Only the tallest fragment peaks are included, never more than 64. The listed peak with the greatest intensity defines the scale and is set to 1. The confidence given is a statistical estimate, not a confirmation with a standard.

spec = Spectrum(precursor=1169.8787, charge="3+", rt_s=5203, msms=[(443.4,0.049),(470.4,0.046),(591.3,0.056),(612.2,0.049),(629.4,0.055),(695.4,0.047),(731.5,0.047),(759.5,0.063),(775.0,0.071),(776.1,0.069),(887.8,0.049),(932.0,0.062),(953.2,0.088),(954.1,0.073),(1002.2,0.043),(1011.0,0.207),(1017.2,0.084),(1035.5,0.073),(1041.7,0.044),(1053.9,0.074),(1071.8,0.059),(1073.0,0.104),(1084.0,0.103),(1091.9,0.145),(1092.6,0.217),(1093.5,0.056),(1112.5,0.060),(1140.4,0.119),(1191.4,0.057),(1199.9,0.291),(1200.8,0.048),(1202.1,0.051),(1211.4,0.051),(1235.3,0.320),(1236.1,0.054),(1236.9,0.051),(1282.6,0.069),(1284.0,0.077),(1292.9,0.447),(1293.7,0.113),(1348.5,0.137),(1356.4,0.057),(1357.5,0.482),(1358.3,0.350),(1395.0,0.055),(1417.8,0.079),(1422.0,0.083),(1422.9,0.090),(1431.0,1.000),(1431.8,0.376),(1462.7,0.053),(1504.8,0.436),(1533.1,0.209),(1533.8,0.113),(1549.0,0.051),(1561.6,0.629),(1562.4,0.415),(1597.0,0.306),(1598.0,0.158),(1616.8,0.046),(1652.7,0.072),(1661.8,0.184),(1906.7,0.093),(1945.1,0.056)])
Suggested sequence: GQEAGGFFEDASQYDEN(+0.98)LSFQDMNLSRPLLK
Certainty: very low
Other possibilities: GQEAGGFFEDASQYDENLSFQDMNLSRPLLK selected as M+1 (very low); GQEAGGFFEDASQYDENLSFQDMN(+0.98)LSRPLLK (very low); GQEAGGFFEDASQYDENLSFQ(+0.98)DMNLSRPLLK (very low)
Annotation (top candidate): 1431.0 [y24++], 1561.6 [y27++], 1357.5 [y23++], 1292.9 [y22++], 1504.8 [y25++], 1235.3 [y21++], 1597.0 [y28++], 1199.9 [y20++], 1092.6 [y18++], 1533.1 [y26++], 1011.0 [y17++], 1661.8 [y14+ or y29++], 1348.5 [y23-H2O++], 1084.0 [y18-NH3++ or y18-H2O++], 1652.7 [y29-H2O++], 775.0 [y13++], 1071.8 [y9+], 629.4 [b7-H2O+], 1549.0 [y13+], 443.4 [b5+], 695.4 [y6-H2O+], 731.5 [y12++], 470.4 [y4+], 1041.7 [y27+++], 1002.2 [y17-H2O++]

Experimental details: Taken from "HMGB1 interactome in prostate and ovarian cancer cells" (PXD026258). Sample source (organism): Homo sapiens. Recorded for this sample: material: cancer cells. Proteins were digested with trypsin. Fragment spectra were generated by CID and measured on LTQ Orbitrap Velos. The fragment scans are low resolution (about ±0.5 m/z).